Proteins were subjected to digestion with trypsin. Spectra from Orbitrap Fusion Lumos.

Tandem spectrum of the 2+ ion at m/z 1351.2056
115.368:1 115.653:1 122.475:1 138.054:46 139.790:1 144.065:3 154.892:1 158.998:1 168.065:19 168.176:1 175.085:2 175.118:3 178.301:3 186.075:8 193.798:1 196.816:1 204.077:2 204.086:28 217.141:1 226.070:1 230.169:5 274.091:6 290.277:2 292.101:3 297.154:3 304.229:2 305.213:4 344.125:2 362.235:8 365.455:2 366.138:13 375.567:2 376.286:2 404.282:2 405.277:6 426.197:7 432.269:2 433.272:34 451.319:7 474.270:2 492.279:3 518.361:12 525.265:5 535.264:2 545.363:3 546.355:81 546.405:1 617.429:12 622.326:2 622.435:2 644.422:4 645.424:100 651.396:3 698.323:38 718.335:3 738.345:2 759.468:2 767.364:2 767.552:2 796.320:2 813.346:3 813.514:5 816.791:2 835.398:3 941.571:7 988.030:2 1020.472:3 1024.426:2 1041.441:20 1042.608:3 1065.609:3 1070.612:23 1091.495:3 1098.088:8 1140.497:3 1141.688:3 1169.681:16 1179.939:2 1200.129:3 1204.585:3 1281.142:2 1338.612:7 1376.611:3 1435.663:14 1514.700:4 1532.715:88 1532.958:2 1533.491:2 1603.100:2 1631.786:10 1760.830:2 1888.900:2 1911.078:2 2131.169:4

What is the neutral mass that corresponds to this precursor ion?
(m/z − 1.00728) × 2 = 2700.397 Da.

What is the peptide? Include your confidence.
[TMTpro]-GAIVPAQEVPPPTVPMDYSW[Oxidation]AR
Confidence: firm

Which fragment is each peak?
y1 at 175.118 | int PAQ at 297.154 | intact tag at 305.213 | int PMD at 344.125 | b1 at 362.235 | a2 at 405.277 | int PAQE at 426.197 | b2 at 433.272 | int PPPTV at 492.279 | a3 at 518.361 | int PAQEV at 525.265 | y4 at 535.264 | b3 at 546.355 | a4 at 617.429 | b4 at 645.424 | y5 at 698.323 | y12++ at 718.335 | y6-NH3 at 796.320 | y6 at 813.346 | b6 at 813.514 | b7 at 941.571 | y18-NH3++ at 1020.472 | y8 at 1041.441 | b8 at 1070.612 | a9 at 1141.688 | b9 at 1169.681 | y11 at 1338.612 | y12 at 1435.663 | y13-H2O at 1514.700 | y13 at 1532.715 | y14 at 1631.786 | y15 at 1760.830 | y16 at 1888.900

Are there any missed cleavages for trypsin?
Count: 0.

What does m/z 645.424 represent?
Identity of m/z 645.424: b4 - the first 4 residues (GAIV), charge 1+.

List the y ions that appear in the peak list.
y1, y4, y5, y6, y8, y11, y12, y13, y14, y15 and y16.